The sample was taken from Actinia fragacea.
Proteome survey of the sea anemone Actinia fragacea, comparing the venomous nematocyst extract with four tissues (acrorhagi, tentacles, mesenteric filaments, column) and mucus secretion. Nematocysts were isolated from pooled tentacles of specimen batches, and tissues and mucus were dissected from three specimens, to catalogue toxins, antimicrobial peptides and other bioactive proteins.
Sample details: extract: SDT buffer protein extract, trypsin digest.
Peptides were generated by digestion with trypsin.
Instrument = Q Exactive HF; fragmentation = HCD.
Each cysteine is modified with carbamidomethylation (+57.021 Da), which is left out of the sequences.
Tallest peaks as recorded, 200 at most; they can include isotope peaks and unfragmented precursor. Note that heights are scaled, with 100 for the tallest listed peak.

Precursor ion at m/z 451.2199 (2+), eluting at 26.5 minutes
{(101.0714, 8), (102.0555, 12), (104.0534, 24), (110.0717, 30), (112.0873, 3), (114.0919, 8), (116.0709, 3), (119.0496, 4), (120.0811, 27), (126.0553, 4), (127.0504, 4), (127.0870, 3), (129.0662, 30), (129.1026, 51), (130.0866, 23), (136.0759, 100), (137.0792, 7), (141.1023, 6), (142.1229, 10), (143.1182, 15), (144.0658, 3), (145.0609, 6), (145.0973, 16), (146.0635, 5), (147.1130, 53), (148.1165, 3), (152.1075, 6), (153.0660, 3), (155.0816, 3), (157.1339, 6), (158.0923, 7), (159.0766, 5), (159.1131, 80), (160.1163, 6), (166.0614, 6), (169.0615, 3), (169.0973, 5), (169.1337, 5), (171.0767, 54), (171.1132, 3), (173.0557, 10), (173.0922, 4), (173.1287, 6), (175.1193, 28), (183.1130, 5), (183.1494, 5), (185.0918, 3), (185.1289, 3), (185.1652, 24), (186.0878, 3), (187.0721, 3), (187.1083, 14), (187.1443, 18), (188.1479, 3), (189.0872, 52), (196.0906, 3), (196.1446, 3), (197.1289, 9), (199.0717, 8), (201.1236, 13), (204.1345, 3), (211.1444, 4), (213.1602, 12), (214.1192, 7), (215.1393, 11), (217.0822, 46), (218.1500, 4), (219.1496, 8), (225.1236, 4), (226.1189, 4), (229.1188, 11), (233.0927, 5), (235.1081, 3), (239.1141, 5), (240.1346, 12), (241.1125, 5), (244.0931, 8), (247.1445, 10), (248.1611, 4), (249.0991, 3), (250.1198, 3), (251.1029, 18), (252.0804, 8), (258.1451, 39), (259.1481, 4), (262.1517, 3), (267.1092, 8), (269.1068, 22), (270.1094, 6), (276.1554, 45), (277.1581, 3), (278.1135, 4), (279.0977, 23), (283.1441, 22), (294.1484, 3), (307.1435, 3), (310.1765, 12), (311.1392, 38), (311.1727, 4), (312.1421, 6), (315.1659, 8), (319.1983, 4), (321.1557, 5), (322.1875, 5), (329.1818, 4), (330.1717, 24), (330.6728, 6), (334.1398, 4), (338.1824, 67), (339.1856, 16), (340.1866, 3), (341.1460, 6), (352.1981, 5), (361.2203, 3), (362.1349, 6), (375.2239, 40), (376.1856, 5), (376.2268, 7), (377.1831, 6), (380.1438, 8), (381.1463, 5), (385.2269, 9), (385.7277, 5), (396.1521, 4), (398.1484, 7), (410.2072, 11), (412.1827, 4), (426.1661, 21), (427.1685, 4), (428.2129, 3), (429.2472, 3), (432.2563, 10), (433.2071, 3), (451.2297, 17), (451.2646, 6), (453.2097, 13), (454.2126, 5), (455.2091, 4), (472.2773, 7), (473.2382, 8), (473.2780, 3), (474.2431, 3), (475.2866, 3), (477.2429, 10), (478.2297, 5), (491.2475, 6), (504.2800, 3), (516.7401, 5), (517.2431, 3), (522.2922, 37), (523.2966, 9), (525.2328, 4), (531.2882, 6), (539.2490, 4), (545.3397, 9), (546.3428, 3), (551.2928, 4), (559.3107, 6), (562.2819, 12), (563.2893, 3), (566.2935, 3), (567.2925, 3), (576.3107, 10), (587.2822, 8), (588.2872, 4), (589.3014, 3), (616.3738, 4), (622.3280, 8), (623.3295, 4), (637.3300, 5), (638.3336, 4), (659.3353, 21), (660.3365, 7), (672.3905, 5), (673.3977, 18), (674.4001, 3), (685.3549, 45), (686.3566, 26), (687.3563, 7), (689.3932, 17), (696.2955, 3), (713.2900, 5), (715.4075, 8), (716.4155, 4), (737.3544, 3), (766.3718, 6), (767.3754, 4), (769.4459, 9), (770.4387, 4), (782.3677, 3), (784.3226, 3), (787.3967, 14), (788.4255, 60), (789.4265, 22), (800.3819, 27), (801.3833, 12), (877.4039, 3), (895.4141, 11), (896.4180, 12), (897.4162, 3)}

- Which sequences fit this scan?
  TDYFVEK - 0.99

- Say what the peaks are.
  102.06 imm E, 120.08 imm F, 129.10 y1-H2O, 130.09 y1-NH3, 136.08 imm Y, 137.08 imm Y iso1, 147.11 y1, 148.12 y1 iso1, 189.09 a2, 199.07 b2-H2O, 217.08 b2, 258.15 y2-H2O, 259.15 y2-H2O iso1, 276.16 y2, 277.16 y2 iso1, 362.13 b3-H2O, 375.22 y3, 376.19 internal FVE, 376.23 y3 iso1, 380.14 b3, 381.15 b3 iso1, 410.21 internal YFV, 426.17 internal DYF, 427.17 internal DYF iso1, 504.28 y4-H2O, 522.29 y4, 523.30 y4 iso1, 525.23 internal DYFV, 539.25 internal YFVE, 685.35 y5, 686.36 y5 iso1, 687.36 y5 iso2, 782.37 y6-H2O, 800.38 y6, 801.38 y6 iso1

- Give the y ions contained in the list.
  y1, y2, y3, y4, y5 and y6.

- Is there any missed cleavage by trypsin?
  None.

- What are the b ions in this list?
  b2 and b3.

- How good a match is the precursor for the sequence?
  The deviation from the calculated m/z of 451.2187 is +2.6 ppm.